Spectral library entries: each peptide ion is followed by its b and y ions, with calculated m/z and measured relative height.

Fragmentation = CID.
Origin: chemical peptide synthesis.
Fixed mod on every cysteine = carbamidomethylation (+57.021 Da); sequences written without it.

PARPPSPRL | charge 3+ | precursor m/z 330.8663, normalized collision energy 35
132.102,1.43 = y1
163.103,0.40 = b3^2
169.097,1.57 = b2
193.132,0.57 = y3^2
211.629,3.12 = b4^2
260.156,1.24 = b5^2
285.174,0.94 = y5^2
288.203,4.75 = y2
303.672,7.57 = b6^2
325.198,27.22 = b3
333.700,0.16 = y6^2
352.198,0.32 = b7^2
385.256,10.26 = y3
411.751,21.50 = y7^2
422.251,2.70 = b4
430.248,13.51 = b8^2
447.269,100.00 = y8^2
472.288,2.02 = y4
519.304,0.04 = b5
569.341,1.24 = y5
606.336,0.14 = b6
666.393,3.15 = y6
703.389,0.02 = b7

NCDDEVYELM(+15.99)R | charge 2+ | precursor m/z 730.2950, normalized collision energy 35
275.081,30.47 = b2
322.154,20.48 = y2
364.176,0.12 = y5^2
390.108,12.72 = b3
435.238,63.38 = y3
478.231,0.55 = y7^2
505.135,24.13 = b4
564.281,100.00 = y4
593.258,0.70 = y9^2
634.177,37.84 = b5
673.274,30.69 = y10^2
727.344,0.62 = y5
733.246,2.20 = b6
826.413,76.37 = y6
896.309,29.49 = b7
955.455,32.67 = y7
1025.352,20.63 = b8
1070.482,35.55 = y8
1138.436,14.33 = b9
1185.509,88.38 = y9
1285.471,11.69 = b10
1345.540,0.17 = y10

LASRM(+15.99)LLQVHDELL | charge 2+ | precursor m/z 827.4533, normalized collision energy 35
245.186,0.59 = y2
272.160,0.06 = b3
374.229,0.32 = y3
428.262,0.91 = b4
465.266,0.66 = b8^2
489.255,0.34 = y4
514.800,1.03 = b9^2
540.308,0.44 = y9^2
575.297,0.97 = b5
583.329,8.55 = b10^2
626.314,16.61 = y5
640.843,27.17 = b11^2
688.381,3.92 = b6
691.877,10.25 = y11^2
705.364,76.51 = b12^2
725.383,7.90 = y6
735.393,4.82 = y12^2
761.906,100.00 = b13^2
770.911,5.34 = y13^2
801.465,10.44 = b7
853.441,4.20 = y7
929.524,15.28 = b8
966.525,2.65 = y8
1028.592,28.71 = b9
1079.609,0.69 = y9
1165.651,4.05 = b10
1226.645,0.73 = y10
1280.678,1.51 = b11
1382.746,0.13 = y11
1409.721,0.30 = b12
1469.778,0.54 = y12

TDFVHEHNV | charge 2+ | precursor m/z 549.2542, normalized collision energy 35
217.082,6.34 = b2
232.129,6.45 = y2
318.148,3.97 = y5^2
364.150,19.02 = b3
365.164,3.30 = b6^2
367.683,1.54 = y6^2
369.188,6.99 = y3
433.693,4.31 = b7^2
441.217,50.15 = y7^2
463.219,5.36 = b4
490.715,100.00 = b8^2
498.231,16.37 = y4
600.278,10.33 = b5
635.290,34.42 = y5
729.320,4.55 = b6
734.358,12.04 = y6
866.379,16.71 = b7
881.426,9.99 = y7
980.422,0.75 = b8
996.453,0.44 = y8

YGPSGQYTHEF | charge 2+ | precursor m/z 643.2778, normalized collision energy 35
221.092,0.97 = b2
295.129,0.74 = y2
318.145,0.25 = b3
348.653,0.09 = y5^2
405.177,1.11 = b4
432.188,5.32 = y3
441.193,0.08 = y7^2
462.198,1.25 = b5
484.709,0.50 = y8^2
496.217,1.38 = b9^2
533.235,100.00 = y4
560.738,18.97 = b10^2
561.746,16.96 = y10^2
590.257,3.53 = b6
696.299,10.56 = y5
753.320,2.06 = b7
824.357,3.39 = y6
854.368,1.53 = b8
881.379,13.07 = y7
968.411,4.58 = y8
991.427,5.11 = b9
1065.464,4.81 = y9
1120.469,0.55 = b10
1122.485,2.42 = y10